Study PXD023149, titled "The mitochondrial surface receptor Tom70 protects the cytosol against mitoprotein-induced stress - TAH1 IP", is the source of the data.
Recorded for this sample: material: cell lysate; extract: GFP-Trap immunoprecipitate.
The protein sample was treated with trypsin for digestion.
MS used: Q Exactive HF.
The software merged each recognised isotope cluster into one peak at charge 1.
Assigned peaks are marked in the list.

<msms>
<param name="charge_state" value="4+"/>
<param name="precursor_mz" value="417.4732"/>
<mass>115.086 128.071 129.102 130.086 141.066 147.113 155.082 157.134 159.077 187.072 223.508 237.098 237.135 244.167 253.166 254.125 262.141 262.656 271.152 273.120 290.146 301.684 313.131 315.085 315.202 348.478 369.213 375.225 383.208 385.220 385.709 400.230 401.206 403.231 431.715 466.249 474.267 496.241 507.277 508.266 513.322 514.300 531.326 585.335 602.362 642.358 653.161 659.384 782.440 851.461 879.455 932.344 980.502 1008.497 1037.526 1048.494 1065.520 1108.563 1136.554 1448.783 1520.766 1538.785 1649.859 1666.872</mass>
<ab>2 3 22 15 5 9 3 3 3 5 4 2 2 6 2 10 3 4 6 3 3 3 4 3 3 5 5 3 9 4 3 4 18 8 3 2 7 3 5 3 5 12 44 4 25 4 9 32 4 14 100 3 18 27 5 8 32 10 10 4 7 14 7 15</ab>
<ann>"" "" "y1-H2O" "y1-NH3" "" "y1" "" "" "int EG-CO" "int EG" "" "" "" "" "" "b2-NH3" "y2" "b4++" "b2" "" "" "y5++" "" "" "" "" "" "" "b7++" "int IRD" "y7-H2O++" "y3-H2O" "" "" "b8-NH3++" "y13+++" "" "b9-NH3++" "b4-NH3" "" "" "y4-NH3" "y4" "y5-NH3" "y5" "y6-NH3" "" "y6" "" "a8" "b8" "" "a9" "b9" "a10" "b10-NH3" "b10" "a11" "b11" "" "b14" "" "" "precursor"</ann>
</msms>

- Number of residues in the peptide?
  Length: 15 residues.

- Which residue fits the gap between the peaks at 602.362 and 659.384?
  The residue mass of glycine (G) is 57.021, which matches the gap of 57.022.

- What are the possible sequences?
  NRPRPSGNEGAIRDK
Confidence: almost certain